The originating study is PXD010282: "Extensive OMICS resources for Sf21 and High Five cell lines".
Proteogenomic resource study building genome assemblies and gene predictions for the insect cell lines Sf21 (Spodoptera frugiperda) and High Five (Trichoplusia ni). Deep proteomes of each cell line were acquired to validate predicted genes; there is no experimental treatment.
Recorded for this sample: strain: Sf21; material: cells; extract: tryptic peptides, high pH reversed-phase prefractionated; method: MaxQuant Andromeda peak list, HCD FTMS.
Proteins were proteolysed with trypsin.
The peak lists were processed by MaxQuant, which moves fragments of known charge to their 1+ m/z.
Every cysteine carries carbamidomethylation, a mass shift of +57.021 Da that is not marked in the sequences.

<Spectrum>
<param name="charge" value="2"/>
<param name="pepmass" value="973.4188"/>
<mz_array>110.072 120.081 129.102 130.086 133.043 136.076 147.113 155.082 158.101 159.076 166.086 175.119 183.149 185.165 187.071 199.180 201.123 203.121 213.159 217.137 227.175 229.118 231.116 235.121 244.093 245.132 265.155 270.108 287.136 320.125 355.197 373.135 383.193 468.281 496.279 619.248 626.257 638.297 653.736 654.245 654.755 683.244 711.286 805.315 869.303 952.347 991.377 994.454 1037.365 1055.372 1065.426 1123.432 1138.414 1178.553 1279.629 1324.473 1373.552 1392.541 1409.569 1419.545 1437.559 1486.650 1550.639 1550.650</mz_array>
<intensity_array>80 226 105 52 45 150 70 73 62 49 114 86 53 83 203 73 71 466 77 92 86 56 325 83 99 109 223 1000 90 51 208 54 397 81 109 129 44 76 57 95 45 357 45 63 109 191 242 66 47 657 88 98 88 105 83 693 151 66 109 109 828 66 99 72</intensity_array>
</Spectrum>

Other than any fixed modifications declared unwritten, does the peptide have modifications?
Affirmative: oxidation on M7.

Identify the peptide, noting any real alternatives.
GEGEPHM[Oxidation]DGEPGDLIMVF [0.95]

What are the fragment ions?
internal PGD at 270.108; b14 at 1437.559; b13 at 1324.473; b10 at 1055.372; internal PGDL at 383.193; internal PHM[Oxidation]DGE at 683.244; b10-CH4SO at 991.377; Imm-F at 120.081; y2 at 265.155; b2 at 187.071; b14-CH4SO at 1373.552; y1 at 166.086; b14-H2O at 1419.545; b8 at 869.303; internal PGDLI at 496.279; a14 at 1409.569; b15 at 1550.639; b3 at 244.093; Imm-H at 110.072; b15-CH4SO at 1486.650; b8-CH4SO at 805.315; b13-H2O++ at 653.736; b4 at 373.135; a2 at 159.076; b10-H2O at 1037.365

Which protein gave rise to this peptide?
SFRICE010978.2 (SFRICE010978.2, A0A2H1WVF2, Spodoptera frugiperda), residues 224 to 241 (not unique: other genes encoding it, 1).